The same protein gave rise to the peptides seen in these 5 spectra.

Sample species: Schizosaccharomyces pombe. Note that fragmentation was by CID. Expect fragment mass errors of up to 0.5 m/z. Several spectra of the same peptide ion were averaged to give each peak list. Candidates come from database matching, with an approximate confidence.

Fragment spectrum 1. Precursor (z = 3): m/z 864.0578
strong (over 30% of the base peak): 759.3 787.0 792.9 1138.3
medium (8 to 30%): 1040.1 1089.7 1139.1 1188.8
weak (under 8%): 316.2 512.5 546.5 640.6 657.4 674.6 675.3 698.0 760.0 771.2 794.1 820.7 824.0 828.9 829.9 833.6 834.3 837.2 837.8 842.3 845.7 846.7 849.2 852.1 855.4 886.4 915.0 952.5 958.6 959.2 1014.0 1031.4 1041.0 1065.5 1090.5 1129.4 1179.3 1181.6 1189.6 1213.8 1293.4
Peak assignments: y11++ at 640.6 | y13++ +FD at 771.2 | y14++ +D at 828.9 | y16++ +GD at 915.0 | y17++ +S at 958.6 | y18++ +Y at 1040.1 | y19++ +V at 1089.7 | y20++ +P at 1138.3 | y20+++ at 759.3 | y21++ +T at 1188.8 | y21+++ at 792.9 | b3 +TLT at 316.2 | b17++ at 959.2 | y21-H2O+++ at 787.0
Leading candidate: TLTPVYSGDDFDVC[Carbamidomethyl]SVC[Carbamidomethyl]GAVYHK
Match confidence: 99%
Close rivals: none close

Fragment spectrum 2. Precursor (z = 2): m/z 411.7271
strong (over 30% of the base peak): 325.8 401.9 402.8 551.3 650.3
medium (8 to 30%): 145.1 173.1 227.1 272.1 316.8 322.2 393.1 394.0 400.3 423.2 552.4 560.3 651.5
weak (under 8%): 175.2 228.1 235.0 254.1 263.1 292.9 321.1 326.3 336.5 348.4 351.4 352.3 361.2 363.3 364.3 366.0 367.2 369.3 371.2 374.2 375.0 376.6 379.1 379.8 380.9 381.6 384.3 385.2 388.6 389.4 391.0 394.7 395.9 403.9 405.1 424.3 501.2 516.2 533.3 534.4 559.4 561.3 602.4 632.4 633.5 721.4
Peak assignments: y1 +R at 175.2 | y2 +F at 322.2 | y3 +T at 423.2 | y4 +Q at 551.3 | y5 +V at 650.3 | y5++ at 325.8 | y6 +A at 721.4 | b2 +TA at 173.1 | b3 +V at 272.1 | b4 +Q at 400.3 | b5 +T at 501.2 | y4-H2O at 533.3 | y5-H2O at 632.4 | y5-H2O++ at 316.8 | b3-H2O at 254.1 | a2 at 145.1 | precursor-H2O++ at 402.8 | y3 iso1 at 424.3 | y4 iso1 at 552.4 | y5-H2O iso1 at 633.5
Leading candidate: TAVQTFR
Match confidence: 99%
Close rivals: none close

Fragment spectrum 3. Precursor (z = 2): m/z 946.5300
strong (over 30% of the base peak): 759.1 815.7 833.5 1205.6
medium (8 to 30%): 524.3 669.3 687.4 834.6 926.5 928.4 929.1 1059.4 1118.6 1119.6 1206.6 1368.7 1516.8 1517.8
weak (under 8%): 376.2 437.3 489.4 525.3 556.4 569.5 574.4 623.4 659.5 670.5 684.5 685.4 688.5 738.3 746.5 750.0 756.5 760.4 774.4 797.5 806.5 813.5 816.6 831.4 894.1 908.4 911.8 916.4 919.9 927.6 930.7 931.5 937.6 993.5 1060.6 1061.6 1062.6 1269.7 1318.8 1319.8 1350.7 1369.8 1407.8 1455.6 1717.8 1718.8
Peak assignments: y3 +YVR at 437.3 | y4 +S at 524.3 | y5 +V at 623.4 | y7 +PL at 833.5 | y9 +LD at 1061.6 | y10 +G at 1118.6 | y11 +S at 1205.6 | y12 +I at 1318.8 | y14 +PT at 1516.8 | y14++ at 759.1 | y15++ +L at 815.7 | b3 +VYL at 376.2 | b5 +PT at 574.4 | b6 +I at 687.4 | b7 +S at 774.4 | b8 +G at 831.4 | b10 +LD at 1059.4 | b12 +PL at 1269.7 | b13 +V at 1368.7 | b16 +SYV at 1717.8 | y8-NH3 at 931.5 | b5-H2O at 556.4 | b6-H2O at 669.3 | b7-H2O at 756.5 | b8-H2O at 813.5 | b9-H2O at 926.5 | b13-H2O at 1350.7 | a6 at 659.5 | a7 at 746.5 | precursor-H2O++ at 937.6 | y4 iso1 at 525.3 | b6 iso1 at 688.5 | y7 iso1 at 834.6 | b9-H2O iso1 at 927.6 | b10 iso1 at 1060.6 | y9 iso1 at 1062.6 | y10 iso1 at 1119.6 | y11 iso1 at 1206.6 | y12 iso1 at 1319.8 | b13 iso1 at 1369.8 | y14 iso1 at 1517.8 | b16 iso1 at 1718.8
Leading candidate: VYLPTISGLDPLVSYVR
Match confidence: 99%
Close rivals: none close

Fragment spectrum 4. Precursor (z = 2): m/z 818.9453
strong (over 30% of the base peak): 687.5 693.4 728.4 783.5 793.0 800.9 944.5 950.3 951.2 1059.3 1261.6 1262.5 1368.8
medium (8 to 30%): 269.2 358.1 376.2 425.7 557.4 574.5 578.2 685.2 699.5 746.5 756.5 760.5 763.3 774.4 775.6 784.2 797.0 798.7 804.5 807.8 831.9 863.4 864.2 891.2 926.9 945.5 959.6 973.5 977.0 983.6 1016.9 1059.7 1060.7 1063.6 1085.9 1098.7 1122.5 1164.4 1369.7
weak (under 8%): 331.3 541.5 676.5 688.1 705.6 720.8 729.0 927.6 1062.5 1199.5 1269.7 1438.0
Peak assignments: y2 +SY at 269.2 | y5 +PLV at 578.2 | y6 +D at 693.4 | y8 +GL at 863.4 | y9 +S at 950.3 | y10 +I at 1063.6 | y11 +T at 1164.4 | y12 +P at 1261.6 | b3 +VYL at 376.2 | b5 +PT at 574.5 | b6 +I at 687.5 | b7 +S at 774.4 | b9 +GL at 944.5 | b10 +D at 1059.3 | b12 +PL at 1269.7 | b13 +V at 1368.8 | b3-H2O at 358.1 | b7-H2O at 756.5 | b9-NH3 at 927.6 | b14-H2O at 1438.0 | b7 iso1 at 775.6 | b9 iso1 at 945.5 | y9 iso1 at 951.2 | y12 iso1 at 1262.5 | b13 iso1 at 1369.7
Leading candidate: VYLPTISGLDPLVSY
Match confidence: 99%
Close rivals: none close

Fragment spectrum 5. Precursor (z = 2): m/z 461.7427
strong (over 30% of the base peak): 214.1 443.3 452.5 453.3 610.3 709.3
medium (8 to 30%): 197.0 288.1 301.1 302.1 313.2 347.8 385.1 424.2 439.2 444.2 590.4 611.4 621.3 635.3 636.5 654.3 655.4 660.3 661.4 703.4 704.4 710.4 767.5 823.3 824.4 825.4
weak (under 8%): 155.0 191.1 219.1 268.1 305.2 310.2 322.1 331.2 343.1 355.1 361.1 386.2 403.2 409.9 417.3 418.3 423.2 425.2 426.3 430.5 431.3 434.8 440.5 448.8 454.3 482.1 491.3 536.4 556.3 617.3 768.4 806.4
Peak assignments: y2 +YK at 310.2 | y3 +N at 424.2 | y4 +W at 610.3 | y5 +V at 709.3 | y6 +N at 823.3 | b2 +VN at 214.1 | b3 +V at 313.2 | y6-NH3 at 806.4 | b2-NH3 at 197.0 | precursor-H2O++ at 452.5 | y3 iso1 at 425.2 | y4 iso1 at 611.4 | y5 iso1 at 710.4
Leading candidate: VNVWNYK
Match confidence: 98%
Close rivals: none close

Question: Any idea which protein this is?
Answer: Putative coatomer subunit alpha (SPBPJ4664.04, Q96WV5).

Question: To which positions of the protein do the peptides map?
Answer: VNVWNYK (77-83), TAVQTFR (289-295), VYLPTISGLDPLVSY (957-971), VYLPTISGLDPLVSYVR (957-973), TLTPVYSGDDFDVCSVCGAVYHK (1159-1181).

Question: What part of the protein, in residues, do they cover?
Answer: The sequence coverage is 54 of 1207 residues, equal to 4%.